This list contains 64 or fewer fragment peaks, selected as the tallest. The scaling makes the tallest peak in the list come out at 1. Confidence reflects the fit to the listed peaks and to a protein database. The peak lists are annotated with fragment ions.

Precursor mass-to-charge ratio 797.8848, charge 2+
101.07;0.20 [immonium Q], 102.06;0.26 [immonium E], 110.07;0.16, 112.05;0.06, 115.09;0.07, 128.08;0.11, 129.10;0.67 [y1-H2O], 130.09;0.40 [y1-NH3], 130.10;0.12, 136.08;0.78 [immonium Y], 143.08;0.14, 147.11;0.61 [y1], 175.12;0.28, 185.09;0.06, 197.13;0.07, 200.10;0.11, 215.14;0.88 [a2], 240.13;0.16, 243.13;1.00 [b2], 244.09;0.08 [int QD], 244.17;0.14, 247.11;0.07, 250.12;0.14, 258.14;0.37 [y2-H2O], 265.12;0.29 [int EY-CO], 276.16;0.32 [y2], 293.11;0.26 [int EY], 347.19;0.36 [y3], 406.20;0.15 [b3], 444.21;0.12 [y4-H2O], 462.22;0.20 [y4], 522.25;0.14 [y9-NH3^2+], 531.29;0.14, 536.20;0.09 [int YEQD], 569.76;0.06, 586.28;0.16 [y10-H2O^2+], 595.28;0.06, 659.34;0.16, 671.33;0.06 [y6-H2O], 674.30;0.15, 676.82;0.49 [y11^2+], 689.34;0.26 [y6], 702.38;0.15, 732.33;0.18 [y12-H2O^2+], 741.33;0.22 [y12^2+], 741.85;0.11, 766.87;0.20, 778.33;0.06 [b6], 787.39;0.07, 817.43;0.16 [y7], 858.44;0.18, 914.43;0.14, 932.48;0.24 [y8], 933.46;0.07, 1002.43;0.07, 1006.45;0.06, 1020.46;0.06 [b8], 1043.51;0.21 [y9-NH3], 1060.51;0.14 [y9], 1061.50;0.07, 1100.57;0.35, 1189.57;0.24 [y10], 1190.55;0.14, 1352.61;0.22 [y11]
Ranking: {"IEYEQDKNLDAEK": "99%"}
Elemental formula: C68H107N17O27 | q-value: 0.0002 | Measured neutral mass: 1593.755 Da | Termini: one end was not made by the enzyme | Order taken from the database: none

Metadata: Taxon: Drosophila melanogaster. Proteins were digested with trypsin. Fragmentation by HCD; spectra measured on Q Exactive.